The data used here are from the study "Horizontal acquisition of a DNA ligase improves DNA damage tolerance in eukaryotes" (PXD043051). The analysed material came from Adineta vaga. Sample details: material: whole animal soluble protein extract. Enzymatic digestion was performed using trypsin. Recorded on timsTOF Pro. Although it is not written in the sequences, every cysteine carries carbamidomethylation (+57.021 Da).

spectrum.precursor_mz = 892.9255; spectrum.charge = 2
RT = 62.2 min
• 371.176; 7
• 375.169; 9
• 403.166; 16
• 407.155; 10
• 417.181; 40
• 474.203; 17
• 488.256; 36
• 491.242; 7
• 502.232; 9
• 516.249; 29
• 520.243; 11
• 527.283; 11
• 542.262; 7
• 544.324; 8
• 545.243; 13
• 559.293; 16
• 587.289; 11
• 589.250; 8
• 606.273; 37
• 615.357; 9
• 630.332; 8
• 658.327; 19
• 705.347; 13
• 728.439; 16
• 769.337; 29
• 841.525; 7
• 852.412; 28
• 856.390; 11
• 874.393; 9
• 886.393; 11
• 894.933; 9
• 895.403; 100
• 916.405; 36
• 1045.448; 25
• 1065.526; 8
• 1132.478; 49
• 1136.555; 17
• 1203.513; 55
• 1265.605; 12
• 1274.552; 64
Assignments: 407.155 b3; 502.232 b4-H2O; 520.243 b4; 589.250 y5-NH3; 606.273 y5; 705.347 y6; 852.412 y7; 916.405 b8-NH3; 1065.526 y9; 1136.555 y10; 1265.605 y11
First choice: ENYLEANVFVQDSEK
How sure: 0.99
Calculated mass: 1783.8265 Da | Matched intensity: 23% | Cleavages seen: 7 of 14 | Neutral mass: 1783.836 Da